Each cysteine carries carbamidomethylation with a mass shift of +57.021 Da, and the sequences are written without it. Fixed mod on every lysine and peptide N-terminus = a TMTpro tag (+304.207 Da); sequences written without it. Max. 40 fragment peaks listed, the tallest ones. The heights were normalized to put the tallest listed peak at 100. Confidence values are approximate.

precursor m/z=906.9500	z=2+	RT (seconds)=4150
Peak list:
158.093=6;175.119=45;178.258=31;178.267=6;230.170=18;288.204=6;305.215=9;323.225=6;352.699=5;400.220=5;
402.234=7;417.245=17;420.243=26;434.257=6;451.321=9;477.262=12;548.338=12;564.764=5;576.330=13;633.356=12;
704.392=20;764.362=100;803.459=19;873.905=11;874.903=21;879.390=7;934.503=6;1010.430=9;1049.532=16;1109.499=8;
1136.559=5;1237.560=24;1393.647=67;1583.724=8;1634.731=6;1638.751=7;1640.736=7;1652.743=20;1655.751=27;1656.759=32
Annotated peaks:
y6+: 764.362
y13+: 1393.647
y1+: 175.119
b1+: 420.243
y11+: 1237.560
b5+: 704.392
b6+: 803.459
y3+: 417.245
b8+: 1049.532
b3+: 576.330
a3+: 548.338
b2+: 477.262
b4+: 633.356
y8+: 1010.430
cleaved tag: 305.215
y9+: 1109.499
y7+: 879.390
y1-NH3+: 158.093
b7+: 934.503
b9+: 1136.559
y3-NH3+: 400.220
First choice: DGVGAVMDSMELER
Chance of being right: 0.90
Runners-up: nothing close
Modified residues: only the fixed ones
Error: +7.5 ppm
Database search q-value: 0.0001
Source protein: Elongation factor G, mitochondrial (Gfm1, Q8K0D5)
Position in protein: 84-97
Taxon: Mus musculus
Order not fixed by the main ion series: M10-E11, L12-E13

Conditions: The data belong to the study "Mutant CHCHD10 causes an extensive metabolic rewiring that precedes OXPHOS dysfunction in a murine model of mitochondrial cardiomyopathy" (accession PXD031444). The sample analysed here came from Mus musculus. Heart tissue was minced, homogenized and lysed in 9 M urea, 50 mM Tris pH 8 with phosphatase and protease inhibitors. LC-MS/MS was run on an Orbitrap Fusion Lumos. The sample: material: heart. Proteolysis was carried out with trypsin. Measured on Orbitrap Fusion Lumos (HCD).